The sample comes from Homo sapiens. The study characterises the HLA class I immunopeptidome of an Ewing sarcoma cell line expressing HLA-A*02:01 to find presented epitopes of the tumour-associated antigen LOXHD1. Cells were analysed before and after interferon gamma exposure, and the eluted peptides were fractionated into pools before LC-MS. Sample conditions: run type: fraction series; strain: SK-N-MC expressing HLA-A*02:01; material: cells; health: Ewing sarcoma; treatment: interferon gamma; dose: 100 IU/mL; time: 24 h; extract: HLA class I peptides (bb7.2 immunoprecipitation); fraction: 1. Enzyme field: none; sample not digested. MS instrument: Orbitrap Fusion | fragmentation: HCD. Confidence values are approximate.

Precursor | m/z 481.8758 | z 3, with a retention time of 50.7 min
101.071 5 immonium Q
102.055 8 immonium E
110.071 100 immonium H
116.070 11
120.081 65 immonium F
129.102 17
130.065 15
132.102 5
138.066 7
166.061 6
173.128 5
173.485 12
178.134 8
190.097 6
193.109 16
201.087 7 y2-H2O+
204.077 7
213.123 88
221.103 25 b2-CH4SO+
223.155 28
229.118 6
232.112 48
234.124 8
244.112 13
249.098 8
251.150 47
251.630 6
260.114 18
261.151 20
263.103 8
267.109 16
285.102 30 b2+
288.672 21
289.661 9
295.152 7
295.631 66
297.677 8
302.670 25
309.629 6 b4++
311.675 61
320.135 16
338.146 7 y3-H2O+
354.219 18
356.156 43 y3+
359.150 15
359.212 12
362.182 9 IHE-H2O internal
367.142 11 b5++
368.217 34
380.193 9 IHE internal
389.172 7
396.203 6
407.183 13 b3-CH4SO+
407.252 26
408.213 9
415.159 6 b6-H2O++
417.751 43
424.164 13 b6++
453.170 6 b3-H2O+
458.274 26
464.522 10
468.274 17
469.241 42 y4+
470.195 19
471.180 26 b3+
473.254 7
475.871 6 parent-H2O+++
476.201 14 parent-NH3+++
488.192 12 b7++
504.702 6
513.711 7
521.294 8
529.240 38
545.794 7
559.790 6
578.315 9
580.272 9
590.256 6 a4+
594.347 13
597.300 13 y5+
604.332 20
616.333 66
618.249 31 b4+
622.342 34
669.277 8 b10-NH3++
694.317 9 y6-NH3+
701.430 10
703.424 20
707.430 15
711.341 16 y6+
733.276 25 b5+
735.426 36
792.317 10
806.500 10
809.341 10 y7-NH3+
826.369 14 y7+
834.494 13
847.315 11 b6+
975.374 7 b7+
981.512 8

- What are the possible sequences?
  HM(+15.99)WFDNQIHEA 0.99